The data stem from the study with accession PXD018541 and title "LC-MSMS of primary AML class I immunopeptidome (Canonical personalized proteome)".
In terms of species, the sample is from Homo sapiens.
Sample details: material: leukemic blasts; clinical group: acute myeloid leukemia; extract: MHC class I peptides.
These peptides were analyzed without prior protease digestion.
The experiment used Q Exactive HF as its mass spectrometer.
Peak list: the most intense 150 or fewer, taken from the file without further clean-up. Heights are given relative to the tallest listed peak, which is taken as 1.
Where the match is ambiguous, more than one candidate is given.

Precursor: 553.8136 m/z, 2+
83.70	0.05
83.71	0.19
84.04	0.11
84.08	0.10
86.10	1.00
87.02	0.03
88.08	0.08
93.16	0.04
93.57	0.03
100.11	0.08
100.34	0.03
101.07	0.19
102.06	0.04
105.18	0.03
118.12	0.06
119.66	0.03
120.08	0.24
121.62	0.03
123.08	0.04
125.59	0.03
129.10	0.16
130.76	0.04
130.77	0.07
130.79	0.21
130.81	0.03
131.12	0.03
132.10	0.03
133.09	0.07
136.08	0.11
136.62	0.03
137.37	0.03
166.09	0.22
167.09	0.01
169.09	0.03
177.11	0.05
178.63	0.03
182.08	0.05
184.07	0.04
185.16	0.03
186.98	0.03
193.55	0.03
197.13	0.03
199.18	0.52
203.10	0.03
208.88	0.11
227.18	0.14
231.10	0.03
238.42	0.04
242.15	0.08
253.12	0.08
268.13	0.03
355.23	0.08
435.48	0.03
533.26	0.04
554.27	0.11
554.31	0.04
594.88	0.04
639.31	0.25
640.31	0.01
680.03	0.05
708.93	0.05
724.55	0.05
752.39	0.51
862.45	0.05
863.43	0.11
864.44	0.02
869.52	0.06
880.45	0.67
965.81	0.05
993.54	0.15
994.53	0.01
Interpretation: ILQITRESF - firm, 98%
PTMs: none; Calculated monoisotopic mass: 1105.6132 Da; Error: -0.5 ppm; Share of listed intensity explained: 62%; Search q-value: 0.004; Source protein: FGFR1 oncogene partner 2 (FGFR1OP2, Q9NVK5); Position in protein: 217-225
Fragment matches: 84.04 imm E-H2O | 86.10 imm L/I | 101.07 imm Q | 102.06 imm E | 120.08 imm F | 166.09 y1 | 167.09 y1 iso1 | 199.18 a2 | 227.18 b2 | 242.15 int(LQ) | 253.12 y2 | 355.23 b3 | 639.31 y5 | 640.31 y5 iso1 | 752.39 y6 | 862.45 y7-H2O | 863.43 y7-NH3 | 864.44 y7-NH3 iso1 | 880.45 y7 | 993.54 y8 | 994.53 y8 iso1